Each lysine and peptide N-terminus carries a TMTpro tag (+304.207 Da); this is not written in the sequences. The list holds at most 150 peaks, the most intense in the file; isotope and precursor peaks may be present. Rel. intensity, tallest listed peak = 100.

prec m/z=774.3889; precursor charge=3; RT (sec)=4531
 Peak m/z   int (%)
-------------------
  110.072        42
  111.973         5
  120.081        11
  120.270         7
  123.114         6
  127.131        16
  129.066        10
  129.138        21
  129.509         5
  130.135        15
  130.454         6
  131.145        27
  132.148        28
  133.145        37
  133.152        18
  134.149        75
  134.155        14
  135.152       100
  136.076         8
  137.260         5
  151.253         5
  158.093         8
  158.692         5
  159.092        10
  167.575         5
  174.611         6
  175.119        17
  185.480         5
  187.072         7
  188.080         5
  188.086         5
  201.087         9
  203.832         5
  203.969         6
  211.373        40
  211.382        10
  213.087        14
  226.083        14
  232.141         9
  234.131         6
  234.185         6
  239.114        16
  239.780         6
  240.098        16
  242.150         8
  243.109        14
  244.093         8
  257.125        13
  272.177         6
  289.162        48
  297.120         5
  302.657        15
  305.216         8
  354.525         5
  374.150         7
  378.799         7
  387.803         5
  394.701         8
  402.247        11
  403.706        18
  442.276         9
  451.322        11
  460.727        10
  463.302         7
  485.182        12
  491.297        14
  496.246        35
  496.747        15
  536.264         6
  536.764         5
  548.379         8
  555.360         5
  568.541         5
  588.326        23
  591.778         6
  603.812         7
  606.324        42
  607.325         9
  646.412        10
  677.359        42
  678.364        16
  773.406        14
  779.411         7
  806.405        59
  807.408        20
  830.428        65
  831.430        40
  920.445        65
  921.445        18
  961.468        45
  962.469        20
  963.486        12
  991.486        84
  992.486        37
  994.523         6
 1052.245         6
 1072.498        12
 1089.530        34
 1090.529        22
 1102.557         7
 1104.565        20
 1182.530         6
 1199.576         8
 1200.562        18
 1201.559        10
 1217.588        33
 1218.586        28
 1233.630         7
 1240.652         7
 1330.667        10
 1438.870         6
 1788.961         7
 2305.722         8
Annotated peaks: 135.15 [tag reporter], 991.49 [b6], 134.15 [tag reporter], 830.43 [y8], 920.45 [b5], 806.41 [b4], 289.16 [y3], 961.47 [y9], 677.36 [b3], 606.32 [b2], 831.43 [y8 isotope], 133.15 [tag reporter], 992.49 [b6 isotope], 1089.53 [y10], 1217.59 [y11], 1218.59 [y11 isotope], 132.15 [tag reporter], 131.15 [tag reporter], 588.33 [y5], 1090.53 [y10 isotope], 129.14 [tag reporter], 962.47 [y9 isotope], 1104.57 [b7], 807.41 [b4 isotope], 1200.56 [y11-NH3], 921.45 [b5 isotope], 133.15 [tag reporter], 175.12 [y1], 127.13 [tag reporter], 678.36 [b3 isotope], 130.14 [tag reporter], 226.08 [internal-EN-H2O], 491.30 [b1], 134.16 [tag reporter], 243.11 [internal-GGQ], 257.13 [internal-QQ], 1072.50 [y10-NH3], 963.49 [a6], 402.25 [y4], 159.09 [W immonium], 1330.67 [y12], 1201.56 [y11-NH3 isotope], 232.14 [y2], 201.09 [internal-AE], 607.33 [b2 isotope], 305.22 [cleaved tag], 244.09 [internal-EN], 158.09 [y1-NH3], 242.15 [internal-IQ], 374.15 [internal-QMGG], 463.30 [a1], 187.07 [internal-DA]
Interpretation: WDAENAIQQMGGQWLGGR - 99%
PTMs: only the fixed ones; Elemental formula: C95[13C]7H154N28[15N]2O30S; Monoisotopic mass: 2320.1343 Da; Error: +4.5 ppm; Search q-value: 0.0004

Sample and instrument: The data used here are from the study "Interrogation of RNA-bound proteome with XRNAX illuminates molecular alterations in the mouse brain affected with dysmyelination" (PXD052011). The analysed material came from Mus musculus. Conditions of this sample: material: whole brain. Digestion enzyme: trypsin. The spectra come from Q Exactive HF-X, and fragmentation was by HCD.